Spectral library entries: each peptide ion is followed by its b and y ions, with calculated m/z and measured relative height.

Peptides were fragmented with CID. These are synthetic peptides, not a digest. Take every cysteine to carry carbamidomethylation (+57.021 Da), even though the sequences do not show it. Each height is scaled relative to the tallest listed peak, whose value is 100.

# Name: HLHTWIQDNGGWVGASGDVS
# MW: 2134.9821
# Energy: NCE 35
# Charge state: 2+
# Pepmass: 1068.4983
# Peak m/z	Intensity	Annotation
377.1667	1	y4
388.2092	5	b3
464.1987	5	y5
489.2568	3	b4
535.2358	3	y6
592.2573	21	y7
601.7887	1	b10²⁺
630.2994	2	b11²⁺
675.3362	8	b5
691.3257	21	y8
723.3391	11	b12²⁺
772.8733	13	b13²⁺
788.4202	28	b6
801.3840	14	b14²⁺
836.9026	43	b15²⁺
877.4050	10	y9
880.4186	34	b16²⁺
908.9293	7	b17²⁺
916.4788	21	b7
934.4265	5	y10
991.4479	7	y11
999.9689	3	y19²⁺
1031.5057	43	b8
1105.4908	13	y12
1145.5487	17	b9
1202.5702	10	b10
1220.5178	6	y13
1259.5916	15	b11
1348.5764	17	y14
1445.6709	48	b12
1461.6605	6	y15
1544.7394	100	b13
1601.7607	11	b14
1647.7397	5	y16
1672.7979	23	b15
1748.7875	3	y17
1759.8300	1	b16
1816.8514	1	b17
1885.8463	6	y18
1931.8783	1	b18
1998.9304	1	y19

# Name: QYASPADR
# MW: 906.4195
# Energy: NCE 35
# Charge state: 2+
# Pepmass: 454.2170
# Peak m/z	Intensity	Annotation
175.1190	68	y1
229.6215	30	y4²⁺
273.1375	19	y5²⁺
290.1459	21	y2
292.1292	44	b2
308.6561	19	y6²⁺
361.1830	19	y3
363.1663	19	b3
390.1878	4	y7²⁺
458.2358	37	y4
545.2678	94	y5
547.2511	2	b5
616.3049	100	y6
618.2882	5	b6
733.3151	5	b7
779.3682	4	y7

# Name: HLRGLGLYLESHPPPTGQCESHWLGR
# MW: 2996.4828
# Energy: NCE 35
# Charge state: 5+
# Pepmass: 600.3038
# Peak m/z	Intensity	Annotation
173.1159	1	y3²⁺
175.1190	1	y1
204.1293	1	b3²⁺
212.1310	1	b6³⁺
223.4591	1	y5³⁺
232.1404	1	y2
249.8257	1	b7³⁺
251.1503	1	b2
252.4698	1	y6³⁺
266.1555	1	y4²⁺
289.1821	1	b5²⁺
295.4839	1	y7³⁺
304.1801	1	b8³⁺
317.6928	1	b6²⁺
334.6850	2	y5²⁺
341.8748	1	b9³⁺
345.2245	4	y3
374.2348	6	b7²⁺
378.2010	4	y6²⁺
391.5137	1	y9³⁺
407.2514	1	b3
410.5208	1	y10³⁺
444.2034	3	y11³⁺
455.7665	8	b8²⁺
459.5860	9	b12³⁺
464.2728	2	b4
476.5544	3	y12³⁺
491.9369	5	b13³⁺
508.9053	18	y13³⁺
512.3085	10	b9²⁺
522.7376	2	y8²⁺
531.3038	7	y4
541.2562	100	y14³⁺
556.6387	6	b15³⁺
576.8298	32	b10²⁺
577.3569	32	b5
586.7669	23	y9²⁺
586.9425	23	y15³⁺
590.3213	2	b16³⁺
609.3284	1	b17³⁺
615.2776	2	y10²⁺
615.9532	12	y16³⁺
620.3458	9	b11²⁺
634.3784	3	b6
658.9673	4	y17³⁺
665.8015	9	y11²⁺
668.3627	2	y5
688.8753	26	b12²⁺
696.6620	9	y18³⁺
714.3279	12	y12²⁺
737.4017	3	b13²⁺
747.4624	4	b7
748.3724	6	b20³⁺
751.0165	7	y19³⁺
755.3947	4	y6
762.8542	25	y13²⁺
777.3831	2	b21³⁺
807.7183	2	y21³⁺
811.3806	32	y14²⁺
823.0693	1	b22³⁺
834.4545	1	b15²⁺
864.4202	1	y23³⁺
884.4373	1	y7
910.5258	2	b8
913.4890	1	b17²⁺
916.4539	1	y24³⁺
923.4261	1	y16²⁺
941.7977	2	b25³⁺
954.1486	1	y25³⁺
977.5183	2	b18²⁺
1023.6098	1	b9
1044.4680	1	y8
1044.4894	1	y18²⁺
1057.5337	1	b19²⁺
1126.0211	1	y19²⁺
1152.6523	1	b10
1172.5266	1	y9
1229.5480	1	y10
1239.6844	2	b11

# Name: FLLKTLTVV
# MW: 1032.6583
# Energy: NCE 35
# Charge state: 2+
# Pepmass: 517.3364
# Peak m/z	Intensity	Annotation
217.1547	13	y2
261.1598	46	b2
302.1969	1	b5²⁺
318.2024	18	y3
374.2438	10	b3
387.2602	1	y7²⁺
409.2627	3	b7²⁺
431.2864	3	y4
458.7969	98	b8²⁺
502.3388	11	b4
532.3341	4	y5
603.3865	3	b5
660.4291	19	y6
716.4705	25	b6
773.5131	100	y7
817.5182	48	b7
886.5972	2	y8
916.5866	88	b8

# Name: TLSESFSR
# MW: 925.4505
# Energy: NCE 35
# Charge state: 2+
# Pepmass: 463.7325
# Peak m/z	Intensity	Annotation
175.1190	50	y1
215.1390	27	b2
248.6293	1	y4²⁺
262.1510	7	y2
302.1711	4	b3
313.1506	2	y5²⁺
356.6667	1	y6²⁺
409.2194	10	y3
413.2087	8	y7²⁺
431.2137	11	b4
496.2514	22	y4
518.2457	2	b5
625.2940	25	y5
665.3141	4	b6
712.3260	100	y6
752.3461	4	b7
825.4101	1	y7

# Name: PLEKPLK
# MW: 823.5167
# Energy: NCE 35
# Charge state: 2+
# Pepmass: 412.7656
# Peak m/z	Intensity	Annotation
147.1128	14	y1
211.1441	34	b2
243.1759	2	y4²⁺
260.1969	4	y2
283.1708	2	b5²⁺
340.1867	25	b3
357.2496	24	y3
364.2393	12	y6²⁺
468.2816	22	b4
485.3446	22	y4
565.3344	10	b5
614.3872	100	y5
678.4185	42	b6
727.4713	28	y6

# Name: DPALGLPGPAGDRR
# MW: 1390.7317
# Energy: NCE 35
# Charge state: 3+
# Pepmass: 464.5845
# Peak m/z	Intensity	Annotation
166.1137	2	y2²⁺
175.1190	1	y1
213.0870	5	b2
223.6271	1	y3²⁺
252.1379	1	y4²⁺
284.1241	25	b3
287.6564	1	y5²⁺
331.2201	4	y2
336.1828	1	y6²⁺
364.6935	1	y7²⁺
397.2082	28	b4
413.2199	15	y8²⁺
446.2470	7	y3
454.2296	4	b5
469.7620	2	y9²⁺
498.2727	100	y10²⁺
503.2685	1	y4
554.8147	25	y11²⁺
567.3137	5	b6
574.3056	1	y5
590.3333	16	y12²⁺
609.3173	1	b13²⁺
638.8597	1	y13²⁺
664.3665	1	b7
671.3583	1	y6
721.3879	1	b8
728.3798	1	y7
818.4407	1	b9
825.4326	1	y8
889.4778	1	b10
938.5167	1	y9
946.4993	1	b11
995.5381	1	y10
1061.5262	1	b12

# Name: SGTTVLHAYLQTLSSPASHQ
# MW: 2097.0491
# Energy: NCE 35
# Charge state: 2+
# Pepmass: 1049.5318
# Peak m/z	Intensity	Annotation
347.1561	1	b4
371.1674	9	y3
442.2045	4	y4
446.2245	4	b5
522.2797	6	b10²⁺
539.2573	93	y5
559.3086	6	b6
626.2892	42	y6
636.8328	1	b12²⁺
666.3331	2	y12²⁺
693.3748	2	b13²⁺
696.3675	43	b7
701.8517	1	y13²⁺
713.3213	61	y7
767.4046	69	b8
770.3812	22	y14²⁺
780.4069	2	b15²⁺
826.4053	40	y8
826.9232	40	y15²⁺
828.9332	1	b16²⁺
864.4518	2	b17²⁺
876.4574	10	y16²⁺
927.4531	75	y9
930.4680	64	b9
976.4973	79	b19²⁺
977.5051	11	y18²⁺
1043.5520	6	b10
1055.5116	4	y10
1168.5957	63	y11
1171.6106	53	b11
1272.6583	26	b12
1331.6591	91	y12
1385.7423	52	b13
1402.6962	100	y13
1472.7744	52	b14
1539.7550	82	y14
1559.8064	48	b15
1652.8391	25	y15
1727.8962	16	b17
1751.9075	1	y16
1814.9283	16	b18
1951.9872	1	b19

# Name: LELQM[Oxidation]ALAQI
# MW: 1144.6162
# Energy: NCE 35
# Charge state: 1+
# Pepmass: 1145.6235
# Peak m/z	Intensity	Annotation
356.2180	1	b3
444.2816	1	y4
484.2766	1	b4
515.3188	1	y5
631.3120	4	b5
662.3542	5	y6
702.3491	19	b6
790.4128	3	y7
815.4332	40	b7
886.4703	72	b8
903.4968	11	y8
1014.5289	100	b9
1032.5394	2	y9

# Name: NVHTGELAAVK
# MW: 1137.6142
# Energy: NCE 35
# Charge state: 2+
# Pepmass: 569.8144
# Peak m/z	Intensity	Annotation
214.1186	2	b2
246.1812	2	y2
251.1734	1	y5²⁺
255.1270	1	b5²⁺
317.2183	3	y3
344.2054	1	y7²⁺
351.1775	7	b3
376.1903	1	b7²⁺
388.2554	2	y4
411.7089	1	b8²⁺
447.2274	2	b9²⁺
452.2252	6	b4
463.2587	100	y9²⁺
496.7616	1	b10²⁺
501.3395	4	y5
509.2467	4	b5
512.7929	5	y10²⁺
630.3821	1	y6
638.2892	2	b6
687.4036	21	y7
751.3734	2	b7
788.4512	34	y8
822.4105	3	b8
893.4476	7	b9
925.5101	24	y9
992.5160	6	b10
1024.5786	1	y10

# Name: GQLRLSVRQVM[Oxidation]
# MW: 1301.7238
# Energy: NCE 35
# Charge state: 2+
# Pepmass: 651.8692
# Peak m/z	Intensity	Annotation
186.0873	1	b2
265.1216	4	y2
299.1714	3	b3
328.1979	1	b6²⁺
368.1945	20	y6²⁺
393.1802	2	y3
455.7827	33	b8²⁺
519.8120	27	b9²⁺
549.2814	8	y4
559.3292	9	y9²⁺
568.3566	13	b5
569.3462	100	b10²⁺
623.3585	17	y10²⁺
655.3886	2	b6
735.3818	10	y6
754.4570	14	b7
848.4658	17	y7
910.5581	8	b8
1004.5670	2	y8
1038.6167	2	b9
1117.6510	1	y9
1137.6851	11	b10

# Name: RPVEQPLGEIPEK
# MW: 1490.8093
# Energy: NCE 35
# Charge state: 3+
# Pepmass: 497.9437
# Peak m/z	Intensity	Annotation
147.1128	1	y1
187.1077	2	y3²⁺
241.6397	1	b4²⁺
243.6497	7	y4²⁺
254.1611	4	b2
276.1554	1	y2
305.6690	14	b5²⁺
308.1711	1	y5²⁺
336.6818	3	y6²⁺
353.2296	4	b3
354.1954	62	b6²⁺
373.2082	43	y3
393.2238	1	y7²⁺
410.7374	65	b7²⁺
439.2481	10	b8²⁺
441.7502	65	y8²⁺
482.2722	8	b4
486.2922	36	y4
503.7694	5	b9²⁺
505.7795	1	y9²⁺
560.3115	13	b10²⁺
608.8379	2	b11²⁺
610.3307	52	b5
615.3348	14	y5
619.8350	2	y11²⁺
668.3614	1	y12²⁺
672.3563	100	y6
673.3591	42	b12²⁺
707.3835	1	b6
785.4404	6	y7
820.4676	1	b7
877.4890	1	b8
882.4931	12	y8
1006.5316	1	b9
1010.5517	1	y9
1119.6157	1	b10
1216.6685	1	b11